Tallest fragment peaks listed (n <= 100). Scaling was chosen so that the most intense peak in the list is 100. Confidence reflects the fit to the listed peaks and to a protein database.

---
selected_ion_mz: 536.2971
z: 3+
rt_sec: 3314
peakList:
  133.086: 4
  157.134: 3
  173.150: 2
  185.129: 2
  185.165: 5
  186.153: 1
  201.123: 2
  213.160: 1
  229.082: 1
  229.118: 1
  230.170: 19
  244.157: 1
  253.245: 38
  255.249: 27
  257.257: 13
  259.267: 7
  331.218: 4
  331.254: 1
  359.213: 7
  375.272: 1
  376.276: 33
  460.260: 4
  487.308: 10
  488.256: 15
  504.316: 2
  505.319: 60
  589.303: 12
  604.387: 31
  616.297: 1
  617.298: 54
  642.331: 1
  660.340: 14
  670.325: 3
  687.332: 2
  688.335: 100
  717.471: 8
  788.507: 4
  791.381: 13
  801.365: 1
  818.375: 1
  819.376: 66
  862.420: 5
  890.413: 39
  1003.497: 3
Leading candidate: [TMT6plex]-EEEAMALVEK[TMT6plex]
Chance of being right: 0.99
Close rivals: -
Modifications: a TMT 6/10/11-plex tag on the N-terminus and a TMT 6/10/11-plex tag on K10 | Elemental formula: C64[13C]8H121N13[15N]2O23S | Calculated mass: 1605.8690 Da | Intensity explained: 83% | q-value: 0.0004 | Source protein: Cytochrome P450 71A1 (KIW84_053466, A0A9D4WSV0) | Residues: 88-97 | Measured neutral mass: 1605.869 Da | Stretches of unproven order: none
Peak identities:
688.335: b4
819.376: b5
505.319: y2
617.298: b3
890.413: b6
376.276: y1
604.387: y3
230.170: tag ion
488.256: b2
660.340: a4
791.381: a5
589.303: a3
487.308: y2-H2O
717.471: y4
359.213: b1
862.420: a6
185.165: internal-LV-CO
788.507: y5
331.218: a1
460.260: a2
157.134: internal-AL-CO
670.325: b4-H2O
1003.497: b7
201.123: internal-VE-CO
185.129: internal-AL
801.365: b5-H2O
244.157: y2-H2O++
213.160: internal-LV
229.118: internal-VE

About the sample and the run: Species of origin: Lathyrus oleraceus subsp. oleraceus. Sample details: material: seed protein isolate. Protease for the digest: trypsin. Acquired on Q Exactive.